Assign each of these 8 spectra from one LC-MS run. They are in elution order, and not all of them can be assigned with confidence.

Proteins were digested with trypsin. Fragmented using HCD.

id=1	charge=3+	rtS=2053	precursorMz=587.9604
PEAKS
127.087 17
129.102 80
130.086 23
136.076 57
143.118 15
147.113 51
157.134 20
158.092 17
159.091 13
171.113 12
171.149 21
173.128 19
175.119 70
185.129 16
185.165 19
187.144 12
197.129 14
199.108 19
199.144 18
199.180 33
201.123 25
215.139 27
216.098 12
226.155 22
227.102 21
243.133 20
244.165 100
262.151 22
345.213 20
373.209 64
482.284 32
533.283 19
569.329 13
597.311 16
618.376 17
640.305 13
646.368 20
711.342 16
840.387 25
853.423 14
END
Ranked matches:
- RFQTLFENEN(+0.98)GHIR	probable
PTMs: deamidation on N10 | Monoisotopic mass: 1760.8594 Da | Precursor mass error: -0.0 ppm | Order not shown by the fragments: R1-T4, F6-E9, G11-I13
Labelled peaks:
y1-17 158.092
y1 175.119
y4 482.284
b4 533.283
y5 597.311
a5 618.376
b5 646.368

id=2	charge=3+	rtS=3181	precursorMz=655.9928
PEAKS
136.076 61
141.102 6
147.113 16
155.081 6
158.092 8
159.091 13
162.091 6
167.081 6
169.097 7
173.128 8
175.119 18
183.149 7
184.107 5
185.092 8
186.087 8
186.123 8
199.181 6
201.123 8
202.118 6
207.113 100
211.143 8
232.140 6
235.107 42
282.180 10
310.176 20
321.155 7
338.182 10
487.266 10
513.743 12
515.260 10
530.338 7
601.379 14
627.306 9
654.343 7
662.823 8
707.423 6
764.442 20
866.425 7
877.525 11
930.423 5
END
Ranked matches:
- SFLPSK(+43.01)YAVEM(+15.99)SSAVYK	uncertain
Labelled peaks:
immonium Y 136.076
y1 147.113
internal-PS-18 167.081
internal-LP-28 183.149
internal-PS 185.092
a2 207.113
internal-LP 211.143
b2 235.107
y2 310.176
y6 654.343
y8-64 866.425
y8 930.423

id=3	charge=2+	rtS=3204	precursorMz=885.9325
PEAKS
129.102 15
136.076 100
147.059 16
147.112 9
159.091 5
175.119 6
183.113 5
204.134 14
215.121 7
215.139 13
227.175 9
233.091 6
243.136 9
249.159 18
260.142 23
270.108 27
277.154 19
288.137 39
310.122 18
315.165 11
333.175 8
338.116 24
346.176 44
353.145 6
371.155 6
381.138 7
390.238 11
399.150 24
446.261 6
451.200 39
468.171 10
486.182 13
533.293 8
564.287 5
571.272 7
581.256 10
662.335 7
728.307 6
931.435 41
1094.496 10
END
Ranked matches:
- IC(+71.04)YILYPGDESIEGK	favoured
Labelled peaks:
y1-18 129.102
immonium Y 136.076
y1 147.112
y2 204.134
internal-IE-28 215.139
internal-IL 227.175
internal-IE 243.136
internal-YI-28 249.159
a2 260.142
internal-PGD 270.108
internal-YI 277.154
b2 288.137
internal-C(+71.04)Y-28 310.122
y3-18 315.165
y3 333.175
internal-C(+71.04)Y 338.116
internal-YIL 390.238
internal-PGDE 399.150
y4 446.261
b3 451.200
internal-PGDES 486.182
y5 533.293
b4 564.287
y6 662.335
y9 931.435
y10 1094.496

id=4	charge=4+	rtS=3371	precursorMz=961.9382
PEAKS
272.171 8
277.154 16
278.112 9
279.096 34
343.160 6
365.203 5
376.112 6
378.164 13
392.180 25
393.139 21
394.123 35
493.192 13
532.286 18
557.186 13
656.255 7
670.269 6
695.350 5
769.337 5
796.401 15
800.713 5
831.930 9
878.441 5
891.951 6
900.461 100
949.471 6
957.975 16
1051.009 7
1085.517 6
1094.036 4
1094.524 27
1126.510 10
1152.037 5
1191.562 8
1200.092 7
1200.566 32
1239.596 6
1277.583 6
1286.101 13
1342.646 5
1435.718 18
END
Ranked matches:
- IYDYDVYNDLGNPDSGEN(+0.98)HARPVLGGSETYPYPR	secure
PTMs: deamidation on N18 | Monoisotopic mass: 3843.7289 Da | Precursor mass error: -1.3 ppm | Order not shown by the fragments: I1-Y2, Y4-D5, Y7-D9, G11-N12, G16-E17, A20-R21, P22-V23, G25-E28, P31-Y32, P33-R34
Labelled peaks:
y2 272.171
b2 277.154
internal-YN 278.112
internal-YD 279.096
internal-NDL 343.160
internal-HAR 365.203
internal-YDV 378.164
b3 392.180
internal-YND 393.139
internal-DYD 394.123
internal-DYDV 493.192
y4 532.286
internal-YDYD 557.186
b5 670.269
y5 695.350
b6 769.337
y6 796.401
y22^3 800.713
y15^2 831.930
y16-17^2 891.951
y16^2 900.461
y17-17^2 949.471
y17^2 957.975
y19^2 1051.009
y20-18^2 1085.517
y20^2 1094.524
y10 1126.510
y21^2 1152.037
y22-18^2 1191.562
y22^2 1200.566
y11 1239.596
y24-17^2 1277.583
y24^2 1286.101
y25^2 1342.646
y13 1435.718

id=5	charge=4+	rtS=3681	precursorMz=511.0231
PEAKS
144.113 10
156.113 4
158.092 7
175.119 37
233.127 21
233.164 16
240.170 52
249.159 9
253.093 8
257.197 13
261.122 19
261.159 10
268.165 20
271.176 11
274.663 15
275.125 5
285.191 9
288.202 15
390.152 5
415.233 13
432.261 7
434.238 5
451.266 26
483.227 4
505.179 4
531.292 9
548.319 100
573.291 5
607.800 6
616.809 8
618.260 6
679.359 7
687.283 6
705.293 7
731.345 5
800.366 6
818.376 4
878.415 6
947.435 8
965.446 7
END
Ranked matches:
- (+43.01)-KLFLLDHHDSIMPYLR	outside chance
Labelled peaks:
a1 144.113
y1-17 158.092
y1 175.119
internal-PY-28 233.127
internal-LF-28 233.164
internal-DH 253.093
a2 257.197
internal-PY 261.122
internal-LF 261.159
b2-17 268.165
y2-17 271.176
y4^2 274.663
internal-HH 275.125
b2 285.191
y2 288.202
internal-DHH 390.152
b3-17 415.233
b3 432.261
y3-17 434.238
y3 451.266
internal-DHHD 505.179
y4-17 531.292
y4 548.319
b9-17^2 573.291
b10-17^2 616.809
y5 679.359

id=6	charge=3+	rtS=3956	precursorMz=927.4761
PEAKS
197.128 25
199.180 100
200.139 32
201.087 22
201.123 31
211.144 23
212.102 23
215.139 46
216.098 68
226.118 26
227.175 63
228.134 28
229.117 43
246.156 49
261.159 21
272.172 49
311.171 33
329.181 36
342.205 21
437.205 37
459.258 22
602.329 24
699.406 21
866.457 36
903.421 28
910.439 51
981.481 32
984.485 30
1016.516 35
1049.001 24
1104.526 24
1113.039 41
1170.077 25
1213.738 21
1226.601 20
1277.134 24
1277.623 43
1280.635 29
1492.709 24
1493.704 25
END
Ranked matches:
- LLTNIQEFTARPDIADDC(+57.02)FLLASR picked at isotope +1	probable
PTMs: carbamidomethylation on C18 | Monoisotopic mass: 2778.4011 Da | Order not shown by the fragments: N4-I5, F8-R11, P12-D13, I14-D16, C18-R24
Labelled peaks:
a2 199.180
b2 227.175
internal-LTN-18 311.171
internal-LTN 329.181
y7 866.457
y8 981.481
y17^2 984.485
y18^2 1049.001
y19-17^2 1104.526
y19^2 1113.039
y21^2 1226.601
y22^2 1277.134
y11 1280.635
y13 1492.709
y13 M+1 1493.704

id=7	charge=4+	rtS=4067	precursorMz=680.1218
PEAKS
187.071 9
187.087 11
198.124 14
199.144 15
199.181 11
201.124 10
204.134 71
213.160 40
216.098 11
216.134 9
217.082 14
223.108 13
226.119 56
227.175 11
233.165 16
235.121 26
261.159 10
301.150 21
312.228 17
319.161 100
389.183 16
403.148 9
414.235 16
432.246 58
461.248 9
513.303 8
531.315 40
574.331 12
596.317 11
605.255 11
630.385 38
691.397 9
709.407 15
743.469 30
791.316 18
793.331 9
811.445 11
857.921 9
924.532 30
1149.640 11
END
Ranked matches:
- SKPHTLFLPQYTDADFILVVLN(+0.98)GK	probable
PTMs: deamidation on N22 | Monoisotopic mass: 2716.4476 Da | Precursor mass error: +3.9 ppm | Order not shown by the fragments: S1-K2, P3-F7, P9-Q10, Y11-D15, F16-I17, G23-K24
Labelled peaks:
internal-DA 187.071
b2-18 198.124
internal-VV 199.144
internal-IL-28 199.181
y2 204.134
internal-LV 213.160
b2 216.134
internal-TD 217.082
internal-PQ 226.119
internal-IL 227.175
internal-LF-28 233.165
internal-PH 235.121
internal-LF 261.159
y3-18 301.150
internal-LVV 312.228
y3 319.161
internal-PQY 389.183
internal-TDAD 403.148
y4-18 414.235
y4 432.246
y5 531.315
internal-PHTLF 596.317
internal-PQYTD 605.255
y6 630.385
internal-PHTLFL 709.407
y7 743.469
b7 811.445
b15^2 857.921
b8 924.532
b10 1149.640

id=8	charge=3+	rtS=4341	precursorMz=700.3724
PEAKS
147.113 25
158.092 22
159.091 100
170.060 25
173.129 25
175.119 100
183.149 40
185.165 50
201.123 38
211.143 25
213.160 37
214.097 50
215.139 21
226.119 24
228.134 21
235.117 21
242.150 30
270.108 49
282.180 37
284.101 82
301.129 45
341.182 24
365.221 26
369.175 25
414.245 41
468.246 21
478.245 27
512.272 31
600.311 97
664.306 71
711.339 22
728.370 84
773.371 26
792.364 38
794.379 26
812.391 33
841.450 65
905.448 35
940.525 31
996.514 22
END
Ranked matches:
- WNPLATEIAVVLQGEGM(+15.99)VR	probable
PTMs: oxidation on M17 | Monoisotopic mass: 2098.0881 Da | Precursor mass error: +3.5 ppm | Peptide ends: one end was not made by the enzyme | Order not shown by the fragments: W1-N2, P3-E7, I8-A9, G14-E15, G16-V18
Labelled peaks:
y1-17 158.092
immonium W 159.091
y1 175.119
internal-PLA 282.180
b2-17 284.101
b2 301.129
y4-64 414.245
y4 478.245
internal-PLATE 512.272
y6-64 600.311
y6 664.306
y7-64 728.370
y7 792.364
b7-18 794.379
b7 812.391
y8-64 841.450
y8 905.448
y9-64 940.525
b9 996.514